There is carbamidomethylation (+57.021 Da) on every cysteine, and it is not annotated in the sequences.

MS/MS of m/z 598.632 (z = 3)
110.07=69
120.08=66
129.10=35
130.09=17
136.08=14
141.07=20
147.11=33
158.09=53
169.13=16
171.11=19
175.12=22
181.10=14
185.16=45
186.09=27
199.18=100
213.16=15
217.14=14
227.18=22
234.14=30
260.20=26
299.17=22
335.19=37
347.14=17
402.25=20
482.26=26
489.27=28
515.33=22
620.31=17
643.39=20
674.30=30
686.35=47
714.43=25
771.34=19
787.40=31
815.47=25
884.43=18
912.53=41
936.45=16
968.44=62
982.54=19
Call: NALIHGTDNATGFFTSK
Estimated probability: 0.99
Calculated monoisotopic mass: 1792.8744 Da | Backbone bonds with an ion: 9 of 16 | Precursor neutral mass: 1792.874 Da | Order taken from the database: N1-A2, I4-N9, G12-F13
Interpreted peaks: {"110.07": "H immonium", "120.08": "F immonium", "129.10": "y1-H2O", "130.09": "y1-NH3", "147.11": "y1", "158.09": "a2", "186.09": "b2", "234.14": "y2", "299.17": "b3", "335.19": "y3", "482.26": "y4", "686.35": "y6", "787.40": "y7", "936.45": "b9"}

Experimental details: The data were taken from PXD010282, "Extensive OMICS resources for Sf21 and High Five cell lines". Species listed for the study: Spodoptera frugiperda and Trichoplusia ni. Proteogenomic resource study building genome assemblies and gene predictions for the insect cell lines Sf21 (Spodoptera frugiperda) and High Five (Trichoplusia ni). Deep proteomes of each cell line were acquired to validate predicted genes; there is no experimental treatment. Sample conditions: strain: Sf21; material: cells; extract: tryptic peptides, high pH reversed-phase prefractionated; method: MaxQuant Andromeda peak list, HCD FTMS. The proteins had been digested by trypsin. Charge deconvolution was applied to those fragments whose charge was readable.